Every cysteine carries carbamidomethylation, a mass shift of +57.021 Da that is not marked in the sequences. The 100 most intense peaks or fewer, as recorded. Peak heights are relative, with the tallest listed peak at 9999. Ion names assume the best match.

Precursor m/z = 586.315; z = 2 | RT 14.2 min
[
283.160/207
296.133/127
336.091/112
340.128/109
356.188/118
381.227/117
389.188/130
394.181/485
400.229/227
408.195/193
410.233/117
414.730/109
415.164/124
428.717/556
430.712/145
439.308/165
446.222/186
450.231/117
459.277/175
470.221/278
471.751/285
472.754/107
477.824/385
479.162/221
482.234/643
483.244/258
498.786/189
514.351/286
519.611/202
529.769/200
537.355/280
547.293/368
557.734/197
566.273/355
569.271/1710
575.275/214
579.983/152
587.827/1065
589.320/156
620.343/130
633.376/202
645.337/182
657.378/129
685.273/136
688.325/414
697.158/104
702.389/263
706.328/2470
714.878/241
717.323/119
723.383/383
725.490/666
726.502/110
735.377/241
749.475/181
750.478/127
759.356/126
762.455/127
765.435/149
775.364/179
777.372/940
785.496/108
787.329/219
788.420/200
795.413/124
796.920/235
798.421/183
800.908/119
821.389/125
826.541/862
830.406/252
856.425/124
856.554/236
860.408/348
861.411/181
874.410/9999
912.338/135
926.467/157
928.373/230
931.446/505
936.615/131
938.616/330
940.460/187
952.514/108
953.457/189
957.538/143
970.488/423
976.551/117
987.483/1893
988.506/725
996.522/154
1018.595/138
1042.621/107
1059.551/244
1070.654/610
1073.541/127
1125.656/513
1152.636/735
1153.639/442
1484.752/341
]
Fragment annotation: y4 482.234, y5 +S 569.271, y6 +H 706.328, y7 +A 777.372, y7²⁺ 389.188, y8 +P 874.410, y9 +L 987.483, y10²⁺ +A 529.769, y6-H2O 688.325, y7-H2O 759.356, y9-NH3 970.488, AHS internal 296.133
Sequence: LALPAHSYSGR [high]
Elemental formula: C52H82N16O15
Intensity explained: 47%
Bonds covered: 7 of 10
Source protein: Vitronectin (VTN, P04004)
Protein positions: 258-268
Taxon: Homo sapiens
Precursor neutral mass: 1170.615 Da
Peptide ends: one end was not made by the enzyme

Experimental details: This one is from Homo sapiens. Protein cleavage by trypsin. Note that the instrument was maXis.